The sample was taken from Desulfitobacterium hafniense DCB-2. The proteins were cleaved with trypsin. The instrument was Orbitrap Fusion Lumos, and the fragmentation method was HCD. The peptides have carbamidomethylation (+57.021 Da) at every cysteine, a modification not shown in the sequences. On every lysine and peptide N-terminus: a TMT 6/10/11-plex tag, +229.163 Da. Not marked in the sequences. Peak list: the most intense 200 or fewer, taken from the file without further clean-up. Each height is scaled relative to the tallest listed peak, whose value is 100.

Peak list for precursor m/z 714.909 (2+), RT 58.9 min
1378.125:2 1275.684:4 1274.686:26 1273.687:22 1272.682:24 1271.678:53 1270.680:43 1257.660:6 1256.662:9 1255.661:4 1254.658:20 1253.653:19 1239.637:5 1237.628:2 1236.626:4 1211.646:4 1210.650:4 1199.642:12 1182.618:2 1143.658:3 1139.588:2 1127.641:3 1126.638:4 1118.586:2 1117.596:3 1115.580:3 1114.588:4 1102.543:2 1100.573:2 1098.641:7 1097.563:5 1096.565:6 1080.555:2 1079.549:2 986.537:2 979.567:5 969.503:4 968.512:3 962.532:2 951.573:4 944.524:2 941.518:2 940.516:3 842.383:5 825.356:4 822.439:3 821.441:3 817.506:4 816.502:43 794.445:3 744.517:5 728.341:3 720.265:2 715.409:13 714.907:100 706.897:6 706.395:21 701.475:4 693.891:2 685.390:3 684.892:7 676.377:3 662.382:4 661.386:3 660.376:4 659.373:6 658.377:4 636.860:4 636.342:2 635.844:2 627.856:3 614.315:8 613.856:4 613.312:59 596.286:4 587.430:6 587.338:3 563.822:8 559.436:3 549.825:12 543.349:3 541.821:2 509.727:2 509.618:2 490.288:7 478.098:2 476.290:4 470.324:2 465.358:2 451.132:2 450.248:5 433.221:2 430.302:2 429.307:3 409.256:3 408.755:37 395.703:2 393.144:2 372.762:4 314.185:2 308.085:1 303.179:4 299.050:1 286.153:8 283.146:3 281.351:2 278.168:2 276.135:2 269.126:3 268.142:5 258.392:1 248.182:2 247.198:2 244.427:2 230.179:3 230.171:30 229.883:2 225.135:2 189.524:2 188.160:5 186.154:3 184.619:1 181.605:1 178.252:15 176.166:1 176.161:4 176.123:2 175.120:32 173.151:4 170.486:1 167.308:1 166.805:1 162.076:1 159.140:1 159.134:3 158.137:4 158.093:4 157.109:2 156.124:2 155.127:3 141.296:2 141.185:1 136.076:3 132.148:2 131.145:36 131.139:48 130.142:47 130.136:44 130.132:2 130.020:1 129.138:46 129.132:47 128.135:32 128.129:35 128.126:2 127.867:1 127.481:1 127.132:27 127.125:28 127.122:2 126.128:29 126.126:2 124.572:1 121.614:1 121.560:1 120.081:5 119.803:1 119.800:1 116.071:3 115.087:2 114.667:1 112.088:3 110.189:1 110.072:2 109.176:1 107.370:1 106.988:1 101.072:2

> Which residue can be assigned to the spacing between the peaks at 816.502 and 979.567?
The gap amounts to 163.065; the matching residue is tyrosine (Y) at residue mass 163.063.

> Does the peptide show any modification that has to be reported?
No.

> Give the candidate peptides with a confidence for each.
{"KNDYFQR": "99%"}

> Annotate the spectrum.
parent(2+) at 714.907, y(4) at 613.312, reporter at 131.139, reporter at 129.132, reporter at 130.142, reporter at 129.138, reporter at 130.136, b(3) at 816.502, reporter at 131.145, reporter at 128.129, reporter at 128.135, y(1) at 175.120, intact tag at 230.171, reporter at 126.128, reporter at 127.125, reporter at 127.132, parent-NH3(2+) at 706.395, parent(2+) isotope at 715.409, y(2)-NH3 at 286.153, y(4) isotope at 614.315, b(5)(2+) at 563.822, a(5) at 1098.641, b(4)(2+) at 490.288, b(1) at 587.430, parent-NH3(2+) isotope at 706.897, y(6) at 842.383, y(3) at 450.248, Imm-F at 120.081, b(4) at 979.567, y(6)-NH3 at 825.356, b(2) at 701.475, y(2) at 303.179, y(1)-NH3 at 158.093, y(4)-NH3 at 596.286, b(5) at 1126.638, b(3) isotope at 817.506, a(4) at 951.573, y(5) at 728.341, b(6)(2+) at 627.856, Imm-R-NH3 at 112.088, Imm-Y at 136.076, b(5) isotope at 1127.641, a(1) at 559.436, y(3)-NH3 at 433.221, b(4)-NH3 at 962.532, reporter at 130.132, reporter at 127.122, reporter at 126.126, y(1)-H2O at 157.109, reporter at 128.126, Imm-Q at 101.072, internal NDY at 393.144, reporter isotope at 132.148, y(1) isotope at 176.123

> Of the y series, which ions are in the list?
y1, y2, y3, y4, y5 and y6.

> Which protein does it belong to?
DEAD/DEAH box helicase domain protein (Dhaf_3073, B8G035), residues 654 to 660.